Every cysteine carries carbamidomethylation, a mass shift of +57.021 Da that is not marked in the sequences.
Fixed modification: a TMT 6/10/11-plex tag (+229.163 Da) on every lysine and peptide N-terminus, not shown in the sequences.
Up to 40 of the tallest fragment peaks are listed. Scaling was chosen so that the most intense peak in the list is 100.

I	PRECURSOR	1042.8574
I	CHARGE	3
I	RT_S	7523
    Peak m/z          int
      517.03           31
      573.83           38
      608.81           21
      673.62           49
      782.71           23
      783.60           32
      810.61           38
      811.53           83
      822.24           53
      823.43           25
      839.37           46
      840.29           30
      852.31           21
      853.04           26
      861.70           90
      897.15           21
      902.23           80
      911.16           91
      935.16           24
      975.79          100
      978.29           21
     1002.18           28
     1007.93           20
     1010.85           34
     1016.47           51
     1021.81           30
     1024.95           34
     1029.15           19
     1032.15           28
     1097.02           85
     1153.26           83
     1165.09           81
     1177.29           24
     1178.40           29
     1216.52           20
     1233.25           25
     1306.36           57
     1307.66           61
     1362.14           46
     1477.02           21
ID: KVQAFLAECDTVEQNICQETER [99%]
Formula: C126[13C]8H218N34[15N]2O45S2; Monoisotopic mass: 3125.5527 Da; Precursor error: -0.8 ppm; Explained intensity: 58%; Backbone bonds with an ion: 12 of 21; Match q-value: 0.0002; Observed mass: 3125.550 Da
Ion assignments:
b5++ 517.03
b7++ 608.81
b8++ 673.62
y13++ 811.53
y6 822.24
y6 M+1 823.43
b11++ 861.70
b12-H2O++ 902.23
b12++ 911.16
y7 935.16
b13++ 975.79
b15++ 1097.02
b16++ 1153.26
y9 1177.29
b17++ 1233.25
y10 1306.36
b19++ 1362.14
b21++ 1477.02

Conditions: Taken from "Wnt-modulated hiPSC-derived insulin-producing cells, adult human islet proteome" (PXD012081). Origin (species): Homo sapiens. Experimental condition: run type: fraction series; material: hiPSC-derived pancreatic endocrine cells and adult pancreatic islets (mixed in TMT pool); extract: basic pH reversed-phase peptide fraction. Protein digestion was performed with trypsin. The peptide ions were fragmented by CID; the mass spectrometer was Orbitrap Fusion. MS2 resolution: low (0.5 m/z tolerance).